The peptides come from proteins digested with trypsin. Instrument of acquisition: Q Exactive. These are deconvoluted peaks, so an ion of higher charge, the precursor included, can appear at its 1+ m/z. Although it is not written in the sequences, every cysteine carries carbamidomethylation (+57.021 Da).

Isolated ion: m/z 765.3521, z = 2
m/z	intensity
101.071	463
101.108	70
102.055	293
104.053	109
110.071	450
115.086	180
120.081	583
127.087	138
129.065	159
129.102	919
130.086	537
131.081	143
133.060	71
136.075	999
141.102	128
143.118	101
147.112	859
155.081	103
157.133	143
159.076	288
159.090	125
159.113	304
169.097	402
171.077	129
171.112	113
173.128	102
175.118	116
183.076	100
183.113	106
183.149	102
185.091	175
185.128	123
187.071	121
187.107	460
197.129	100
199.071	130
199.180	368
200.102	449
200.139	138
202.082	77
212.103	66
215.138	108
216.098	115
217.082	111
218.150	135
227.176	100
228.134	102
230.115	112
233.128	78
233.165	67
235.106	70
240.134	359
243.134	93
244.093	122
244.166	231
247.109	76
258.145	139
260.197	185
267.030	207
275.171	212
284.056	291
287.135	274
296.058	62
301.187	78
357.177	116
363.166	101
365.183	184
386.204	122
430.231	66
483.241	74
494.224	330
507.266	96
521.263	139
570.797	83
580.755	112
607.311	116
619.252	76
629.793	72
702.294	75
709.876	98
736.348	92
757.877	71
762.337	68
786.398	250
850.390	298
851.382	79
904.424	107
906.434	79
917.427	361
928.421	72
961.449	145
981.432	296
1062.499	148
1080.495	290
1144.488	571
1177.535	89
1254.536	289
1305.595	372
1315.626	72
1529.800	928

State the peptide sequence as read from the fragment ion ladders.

With a charge of 2+, the precursor at m/z 765.3521 amounts to 1528.690 Da as a neutral molecule.

In the y series, reading runs from the C-terminus and begins at water plus a proton (19.018):
y1 147.112: +128.094 = K
y2 218.150: +71.038 = A
y3 365.183: +147.033 = M(+15.99)
y4 494.224: +129.041 = E
y5 607.311: +113.087 = L/I
y6 736.348: +129.037 = E
y7 850.390: +114.042 = N
y8 981.432: +131.042 = M
y9 1144.488: +163.056 = Y
MH+ exceeds the last y ion by 385.21, corresponding to an unresolved gap

b series (read from the N-terminus; start 1.007, a proton):
b2 187.107: +186.100 = a gap consistent with S + V
b3 258.145: +71.038 = A
b4 386.204: +128.059 = Q

These steps get as far as [186.100]AQYMNELEM(ox)AK, leaving the gaps open. L stands for leucine or isoleucine, which have the same mass.

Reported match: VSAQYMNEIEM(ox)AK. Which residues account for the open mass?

Gap 186.100 -> VS (186.100)
Whole peptide: calculated 1528.690 Da, measured 1528.690.

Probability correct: 0.99
Fragment assignments:
- 147.112: y1
- 218.150: y2
- 365.183: y3
- 494.224: y4
- 607.311: y5
- 736.348: y6
- 850.390: y7
- 981.432: y8
- 1144.488: y9
- 187.107: b2
- 258.145: b3
- 386.204: b4
- 129.102: y1-H2O
- 130.086: y1-NH3
- 200.139: y2-H2O
- 301.187: y3-CH4SO
- 430.231: y4-CH4SO
- 786.398: y7-CH4SO
- 1080.495: y9-CH4SO
- 1254.536: y10-H2O
- 169.097: b2-H2O
- 240.134: b3-H2O
- 159.113: a2
- 287.135: int(SAQ)
- 357.177: int(NEI)
- 363.166: int(AQY)
- 101.071: immonium Q
- 101.108: immonium K
- 102.055: immonium E
- 104.053: immonium M
- 136.075: immonium Y